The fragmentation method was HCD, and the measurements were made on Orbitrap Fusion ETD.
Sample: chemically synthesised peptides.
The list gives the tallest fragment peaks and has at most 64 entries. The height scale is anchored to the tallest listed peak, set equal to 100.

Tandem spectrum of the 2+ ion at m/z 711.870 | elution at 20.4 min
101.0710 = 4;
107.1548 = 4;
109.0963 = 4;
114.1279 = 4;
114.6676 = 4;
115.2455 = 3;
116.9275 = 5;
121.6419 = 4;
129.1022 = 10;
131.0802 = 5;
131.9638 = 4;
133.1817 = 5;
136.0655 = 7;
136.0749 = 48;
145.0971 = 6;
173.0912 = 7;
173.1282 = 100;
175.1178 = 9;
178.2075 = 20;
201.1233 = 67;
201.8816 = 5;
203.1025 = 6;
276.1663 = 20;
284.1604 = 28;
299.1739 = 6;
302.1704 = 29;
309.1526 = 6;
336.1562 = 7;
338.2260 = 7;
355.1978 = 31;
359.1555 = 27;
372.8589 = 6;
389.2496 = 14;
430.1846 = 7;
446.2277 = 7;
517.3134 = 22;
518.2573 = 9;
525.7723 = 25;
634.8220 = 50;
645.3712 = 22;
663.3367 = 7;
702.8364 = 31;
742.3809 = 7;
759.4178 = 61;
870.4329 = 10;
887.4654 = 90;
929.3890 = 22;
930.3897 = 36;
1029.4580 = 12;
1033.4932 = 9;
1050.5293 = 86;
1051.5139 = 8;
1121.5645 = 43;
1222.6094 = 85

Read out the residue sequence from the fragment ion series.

From precursor m/z 711.870 and charge 2+, the neutral mass comes to 1421.725 Da.

y fragments, read from the C-terminus, starting with one water and one proton (19.018):
y1 175.1178: +156.1000 = R
y2 276.1663: +101.0485 = T
y3 389.2496: +113.0833 = L/I
y4 517.3134: +128.0638 = Q
y5 645.3712: +128.0578 = Q
y6 759.4178: +114.0466 = N
y7 887.4654: +128.0476 = Q
y8 1050.5293: +163.0639 = Y
y9 1121.5645: +71.0352 = A
y10 1222.6094: +101.0449 = T
What is left from the last y ion to MH+: 200.12 = a mass that would fit L/I + S, or T + V

b ladder from the N-terminus, baseline proton = 1.007:
b2 201.1233: +200.1160 = a mass that would fit L/I + S, or T + V
b3 302.1704: +101.0471 = T

Putting the steps together: [200.1160 Da]TAYQNQQLTR. This is not a full sequence. Leu and Ile weigh the same, so both are written L.

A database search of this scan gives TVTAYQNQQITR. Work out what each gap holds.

200.1160 = TV (calculated 200.116)
Peptide mass: 1421.726 Da (calculated).

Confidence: almost certain, 99%
Ion assignments:
- imm(Q), 101.0710
- imm(Y), 136.0749
- int(TA-CO), 145.0971
- int(TA), 173.0912
- a2, 173.1282
- y1, 175.1178
- b2, 201.1233
- y2, 276.1663
- b3-H2O, 284.1604
- b3, 302.1704
- int(TAY), 336.1562
- b4-H2O, 355.1978
- y3, 389.2496
- y4, 517.3134
- b5-H2O, 518.2573
- y8^2, 525.7723
- y5, 645.3712
- y6-NH3, 742.3809
- y6, 759.4178
- y7-NH3, 870.4329
- y7, 887.4654
- y8-NH3, 1033.4932
- y8, 1050.5293
- y9, 1121.5645
- y10, 1222.6094